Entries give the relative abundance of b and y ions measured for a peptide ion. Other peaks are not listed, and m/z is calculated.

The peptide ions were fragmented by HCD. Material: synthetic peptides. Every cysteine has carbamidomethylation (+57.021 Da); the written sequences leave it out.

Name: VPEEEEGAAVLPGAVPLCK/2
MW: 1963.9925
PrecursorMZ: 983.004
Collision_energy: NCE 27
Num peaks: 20
197.128 6 b2
307.143 18 y2
455.214 8 b4
517.280 100 y4
584.256 9 b5
616.349 9 y5
713.299 8 b6
841.460 82 y8
912.395 37 b9
933.469 22 y18^2
954.544 43 y9
1011.463 34 b10
1053.613 26 y10
1195.687 11 y12
1252.708 25 y13
1349.658 8 b14
1381.751 13 y14
1448.727 15 b15
1510.793 11 y15
1639.836 7 y16

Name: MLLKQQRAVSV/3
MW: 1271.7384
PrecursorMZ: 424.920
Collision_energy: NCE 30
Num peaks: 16
118.086 83 y1
205.118 85 y2
245.132 81 b2
358.216 14 b3
375.224 8 y4
449.768 35 b7^2
458.272 75 y8^2
485.287 37 b8^2
514.814 100 y9^2
531.325 9 y5
534.821 33 b9^2
571.356 66 y10^2
578.337 33 b10^2
659.383 25 y6
787.442 96 y7
915.537 32 y8

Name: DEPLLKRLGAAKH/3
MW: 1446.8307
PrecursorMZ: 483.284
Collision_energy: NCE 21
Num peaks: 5
156.077 4 y1
245.077 2 b2
483.293 100 b8^2
602.388 7 y11^2
646.888 8 b12^2